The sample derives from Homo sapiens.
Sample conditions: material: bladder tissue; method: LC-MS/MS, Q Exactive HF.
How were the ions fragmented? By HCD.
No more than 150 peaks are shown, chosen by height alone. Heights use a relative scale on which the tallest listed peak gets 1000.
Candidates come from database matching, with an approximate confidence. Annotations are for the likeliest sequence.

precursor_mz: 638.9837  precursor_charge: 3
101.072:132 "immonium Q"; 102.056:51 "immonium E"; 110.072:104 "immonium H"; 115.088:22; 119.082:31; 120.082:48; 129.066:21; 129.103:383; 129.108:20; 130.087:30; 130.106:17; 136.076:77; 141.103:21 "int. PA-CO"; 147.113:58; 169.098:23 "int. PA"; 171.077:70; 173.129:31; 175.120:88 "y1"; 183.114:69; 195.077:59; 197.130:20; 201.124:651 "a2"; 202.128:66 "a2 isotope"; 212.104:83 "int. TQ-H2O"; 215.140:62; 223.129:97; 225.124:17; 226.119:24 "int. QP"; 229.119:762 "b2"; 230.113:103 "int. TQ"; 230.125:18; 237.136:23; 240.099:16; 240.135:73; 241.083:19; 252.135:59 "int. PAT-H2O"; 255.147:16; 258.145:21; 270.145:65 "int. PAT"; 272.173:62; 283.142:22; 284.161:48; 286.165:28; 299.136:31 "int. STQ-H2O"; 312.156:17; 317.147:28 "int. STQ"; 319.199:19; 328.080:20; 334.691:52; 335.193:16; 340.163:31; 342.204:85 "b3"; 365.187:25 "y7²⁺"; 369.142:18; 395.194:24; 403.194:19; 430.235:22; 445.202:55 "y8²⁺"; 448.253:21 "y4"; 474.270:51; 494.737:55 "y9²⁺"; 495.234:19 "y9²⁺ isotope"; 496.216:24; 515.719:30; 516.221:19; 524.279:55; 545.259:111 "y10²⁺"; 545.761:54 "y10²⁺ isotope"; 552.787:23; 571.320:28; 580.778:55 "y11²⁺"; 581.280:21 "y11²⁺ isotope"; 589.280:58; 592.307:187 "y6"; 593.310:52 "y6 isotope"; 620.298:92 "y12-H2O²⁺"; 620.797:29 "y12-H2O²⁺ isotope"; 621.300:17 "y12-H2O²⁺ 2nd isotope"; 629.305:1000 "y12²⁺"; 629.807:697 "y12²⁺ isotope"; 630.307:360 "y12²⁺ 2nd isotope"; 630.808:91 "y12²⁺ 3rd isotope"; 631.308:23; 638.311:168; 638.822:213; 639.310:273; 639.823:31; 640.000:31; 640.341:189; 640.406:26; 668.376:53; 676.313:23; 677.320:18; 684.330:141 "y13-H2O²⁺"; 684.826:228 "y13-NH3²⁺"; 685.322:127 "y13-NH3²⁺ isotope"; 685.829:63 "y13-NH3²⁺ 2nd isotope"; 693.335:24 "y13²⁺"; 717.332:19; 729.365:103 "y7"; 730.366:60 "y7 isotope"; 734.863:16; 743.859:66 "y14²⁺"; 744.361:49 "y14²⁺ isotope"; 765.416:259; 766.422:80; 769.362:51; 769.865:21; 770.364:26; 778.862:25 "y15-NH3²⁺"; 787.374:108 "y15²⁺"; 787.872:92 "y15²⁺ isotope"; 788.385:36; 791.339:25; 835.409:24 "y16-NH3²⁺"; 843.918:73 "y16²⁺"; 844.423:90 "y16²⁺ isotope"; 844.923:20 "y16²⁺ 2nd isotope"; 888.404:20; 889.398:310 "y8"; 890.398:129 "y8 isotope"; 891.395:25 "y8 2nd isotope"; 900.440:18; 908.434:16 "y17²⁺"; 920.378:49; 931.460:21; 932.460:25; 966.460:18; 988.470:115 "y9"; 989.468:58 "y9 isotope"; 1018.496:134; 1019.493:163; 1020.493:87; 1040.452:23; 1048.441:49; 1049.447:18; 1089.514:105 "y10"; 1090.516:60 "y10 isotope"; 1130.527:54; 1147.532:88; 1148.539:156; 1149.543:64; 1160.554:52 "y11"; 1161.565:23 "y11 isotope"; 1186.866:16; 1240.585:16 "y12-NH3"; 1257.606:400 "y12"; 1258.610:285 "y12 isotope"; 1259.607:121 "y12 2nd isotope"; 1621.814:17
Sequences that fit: {"VELSTQPATVC(+57.02)HGSATTR": "99%"}
Modifications: carbamidomethylation on C11 | Calculated mass: 1913.9265 Da | Precursor mass error: +1.4 ppm | Matched intensity: 64% | Cleavages seen: 14 of 17 | Source protein: RISC-loading complex subunit TARBP2 (TARBP2, Q15633) | Residues: 327-344 | Organism: Homo sapiens | Neutral mass: 1913.929 Da | Residues whose order the peaks leave open: G13-S14, A15-T17